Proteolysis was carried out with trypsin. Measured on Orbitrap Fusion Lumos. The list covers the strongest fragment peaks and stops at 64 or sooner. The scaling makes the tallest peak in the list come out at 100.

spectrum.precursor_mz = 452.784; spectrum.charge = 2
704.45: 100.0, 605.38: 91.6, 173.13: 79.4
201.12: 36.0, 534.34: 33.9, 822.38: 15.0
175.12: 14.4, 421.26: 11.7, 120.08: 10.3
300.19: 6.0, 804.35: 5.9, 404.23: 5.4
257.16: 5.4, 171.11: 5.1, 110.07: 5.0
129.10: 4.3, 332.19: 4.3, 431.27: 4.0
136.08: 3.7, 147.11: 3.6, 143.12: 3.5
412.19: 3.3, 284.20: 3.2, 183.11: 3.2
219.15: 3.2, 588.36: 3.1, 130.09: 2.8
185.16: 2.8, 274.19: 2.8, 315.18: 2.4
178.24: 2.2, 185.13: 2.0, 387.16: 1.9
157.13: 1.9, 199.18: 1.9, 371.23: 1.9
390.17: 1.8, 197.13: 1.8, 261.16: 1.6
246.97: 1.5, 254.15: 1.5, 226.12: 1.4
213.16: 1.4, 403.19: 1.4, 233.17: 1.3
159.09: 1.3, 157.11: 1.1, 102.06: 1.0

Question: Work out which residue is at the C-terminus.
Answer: Arginine, symbol R.

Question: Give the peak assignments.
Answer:
| m/z | ion |
|---|---|
| 175.12 | y1 |
| 274.19 | y2 |
| 421.26 | y3 |
| 534.34 | y4 |
| 605.38 | y5 |
| 704.45 | y6 |
| 201.12 | b2 |
| 300.19 | b3 |
| 157.11 | y1-H2O |
| 257.16 | y2-NH3 |
| 404.23 | y3-NH3 |
| 183.11 | b2-H2O |
| 173.13 | a2 |
| 143.12 | internal VA-CO |
| 157.13 | internal AL-CO |
| 171.11 | internal VA |
| 185.13 | internal AL |
| 185.16 | internal LV-CO |
| 213.16 | internal LV |
| 261.16 | internal LF |
| 284.20 | internal LVA |
| 332.19 | internal ALF |
| 431.27 | internal VALF |
| 120.08 | imm. F |

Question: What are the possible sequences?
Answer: SLVALFVR, probability 99%

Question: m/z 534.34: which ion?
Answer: The ion y4 gives the peak at m/z 534.34; it corresponds to the last 4 residues (LFVR), charge 1+.

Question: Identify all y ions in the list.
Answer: y1, y2, y3, y4, y5 and y6.

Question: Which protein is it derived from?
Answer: NADH dehydrogenase [ubiquinone] 1 alpha subcomplex subunit 12 (g.21287, A0A1B6EZ87, Cuerna arida), residues 22 to 29.

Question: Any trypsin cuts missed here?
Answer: Count: 0.